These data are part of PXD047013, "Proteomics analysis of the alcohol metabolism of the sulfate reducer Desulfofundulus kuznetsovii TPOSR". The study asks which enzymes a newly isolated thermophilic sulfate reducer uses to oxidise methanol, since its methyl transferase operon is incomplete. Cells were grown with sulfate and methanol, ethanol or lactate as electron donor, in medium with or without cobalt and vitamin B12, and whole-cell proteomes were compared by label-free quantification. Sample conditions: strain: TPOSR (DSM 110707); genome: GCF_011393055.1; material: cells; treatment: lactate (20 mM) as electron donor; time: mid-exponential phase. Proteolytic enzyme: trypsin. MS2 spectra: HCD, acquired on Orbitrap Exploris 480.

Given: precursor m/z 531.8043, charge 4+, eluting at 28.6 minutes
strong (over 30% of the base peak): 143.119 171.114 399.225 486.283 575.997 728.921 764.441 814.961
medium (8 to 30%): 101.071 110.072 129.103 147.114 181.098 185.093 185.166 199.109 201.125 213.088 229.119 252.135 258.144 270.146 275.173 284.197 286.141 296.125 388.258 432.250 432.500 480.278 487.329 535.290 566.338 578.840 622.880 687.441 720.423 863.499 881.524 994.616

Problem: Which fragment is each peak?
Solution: 147.114 y1; 275.173 y2; 388.258 y3; 487.329 y4; 687.441 y6; 881.524 y8; 994.616 y9; 566.338 y10^2; 622.880 y11^2; 728.921 y13^2; 486.283 y13^3; 764.441 y14^2; 814.961 y15^2; 575.997 y16^3; 171.114 b2; 284.197 b3; 399.225 b4; 129.103 y1-H2O; 258.144 y2-NH3; 143.119 a2; 181.098 internal-PT-H2O; 185.093 internal-DP-CO; 199.109 internal-PT; 201.125 internal-TV; 213.088 internal-DP; 229.119 internal-LD; 252.135 internal-PTA-H2O; 270.146 internal-PTA; 286.141 internal-GLD; 101.071 Imm-Q; 110.072 Imm-H

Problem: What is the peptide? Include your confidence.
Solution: {"LGLDPTAPDIHLGHTVVLQK": "99%"}

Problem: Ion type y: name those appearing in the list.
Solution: y1, y2, y3, y4, y6, y8, y9, y10, y11, y13, y14, y15 and y16.

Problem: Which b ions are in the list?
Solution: b2, b3 and b4.

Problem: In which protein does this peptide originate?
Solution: Tyrosine--tRNA ligase (tyrS, A0A6N7IW01, Desulfofundulus thermobenzoicus), residues 42 to 61; number of other genes with the same peptide: 1.